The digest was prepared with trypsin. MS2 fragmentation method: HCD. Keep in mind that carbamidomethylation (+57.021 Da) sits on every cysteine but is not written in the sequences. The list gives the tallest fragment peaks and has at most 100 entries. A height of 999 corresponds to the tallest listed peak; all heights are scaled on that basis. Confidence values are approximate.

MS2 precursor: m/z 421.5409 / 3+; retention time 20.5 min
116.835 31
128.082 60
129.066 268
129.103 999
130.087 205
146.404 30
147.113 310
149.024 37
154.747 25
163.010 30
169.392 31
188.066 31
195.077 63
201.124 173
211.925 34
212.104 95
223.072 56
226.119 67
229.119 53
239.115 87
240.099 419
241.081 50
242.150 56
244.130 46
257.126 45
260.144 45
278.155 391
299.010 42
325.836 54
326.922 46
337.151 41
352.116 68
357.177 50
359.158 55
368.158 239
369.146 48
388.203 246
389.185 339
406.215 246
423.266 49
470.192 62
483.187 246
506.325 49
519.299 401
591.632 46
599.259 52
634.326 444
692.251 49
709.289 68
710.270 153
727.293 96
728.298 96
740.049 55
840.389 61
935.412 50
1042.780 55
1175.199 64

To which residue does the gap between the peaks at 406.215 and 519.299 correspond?
Subtraction gives 113.084, which matches the residue mass of leucine or isoleucine (L/I) (113.084).

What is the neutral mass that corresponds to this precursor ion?
Neutral mass = 3 × (m/z − 1.00728) = 1261.601 Da.

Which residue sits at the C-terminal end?
Lysine, symbol K.

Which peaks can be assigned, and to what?
y1-H2O+ (129.103); y1-NH3+ (130.087); y1+ (147.113); internal DI-CO (201.124); internal DI (229.119); b2-H2O+ (239.115); b2-NH3+ (240.099); internal IQ (242.150); internal DK (244.130); b2+ (257.126); y2-H2O+ (260.144); y2+ (278.155); internal DIQ (357.177); internal DKD (359.158); b3-H2O+ (368.158); b3-NH3+ (369.146); y3-H2O+ (388.203); y3-NH3+ (389.185); y3+ (406.215); b4-H2O+ (483.187); y4+ (519.299); y5+ (634.326); b6-NH3+ (727.293)

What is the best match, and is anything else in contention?
QQEDKDIQMK (high, 99%)

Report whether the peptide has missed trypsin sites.
1: after K5.

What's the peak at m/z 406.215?
mz=406.215; ion=y3+; description=the last 3 residues (QMK), charge 1+

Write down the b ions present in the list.
b2.

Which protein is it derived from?
Disabled homolog 2-interacting protein (DAB2IP, Q5VWQ8), residues 1091 to 1100.